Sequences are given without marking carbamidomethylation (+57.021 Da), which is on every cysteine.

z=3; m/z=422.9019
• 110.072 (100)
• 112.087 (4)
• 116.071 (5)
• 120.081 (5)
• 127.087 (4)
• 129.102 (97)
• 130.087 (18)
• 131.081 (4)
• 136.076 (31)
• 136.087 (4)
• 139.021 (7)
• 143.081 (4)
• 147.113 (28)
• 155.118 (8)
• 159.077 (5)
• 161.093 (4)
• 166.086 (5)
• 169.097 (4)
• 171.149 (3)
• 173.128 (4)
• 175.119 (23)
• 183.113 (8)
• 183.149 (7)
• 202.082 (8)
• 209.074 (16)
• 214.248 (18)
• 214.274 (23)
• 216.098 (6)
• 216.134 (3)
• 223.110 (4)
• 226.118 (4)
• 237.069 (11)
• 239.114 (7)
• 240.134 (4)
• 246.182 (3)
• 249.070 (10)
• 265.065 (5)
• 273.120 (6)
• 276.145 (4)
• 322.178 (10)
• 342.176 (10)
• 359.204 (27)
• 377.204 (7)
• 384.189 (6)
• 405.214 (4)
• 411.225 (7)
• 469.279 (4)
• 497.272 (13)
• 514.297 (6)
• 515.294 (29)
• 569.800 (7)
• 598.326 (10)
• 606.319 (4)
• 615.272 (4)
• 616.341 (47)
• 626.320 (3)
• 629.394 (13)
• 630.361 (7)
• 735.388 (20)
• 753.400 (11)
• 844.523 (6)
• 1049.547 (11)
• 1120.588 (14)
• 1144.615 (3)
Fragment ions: 175.119 = y1, 359.204 = y3, 515.294 = y5, 616.341 = y6, 753.400 = y7, 377.204 = y7++, 569.800 = y11++, 514.297 = b5, 405.214 = b8++, 342.176 = y3-NH3, 598.326 = y6-H2O, 1049.547 = y10-H2O, 1120.588 = y11-H2O, 183.113 = b2-NH3, 384.189 = b4-NH3, 497.272 = b5-NH3, 131.081 = int AS-CO, 159.077 = int AS, 202.082 = int SN, 239.114 = int HT, 273.120 = int ASN, 110.072 = imm. H, 112.087 = imm. R-NH3
What it could be:
1. KASNLHTGVPSR (99%)
Modifications: none
Molecular formula: C53H91N19O17
Matched intensity: 46%
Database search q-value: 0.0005
Order taken from the database: A2-L5, P10-S11

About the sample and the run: Organism: Mus musculus. Conditions of this sample: material: testis; genotype: wild type; time: adult; extract: immunoprecipitate. Digest: trypsin. Measured on Q Exactive. Fragments with a clear isotope pattern were recalculated as singly charged ions.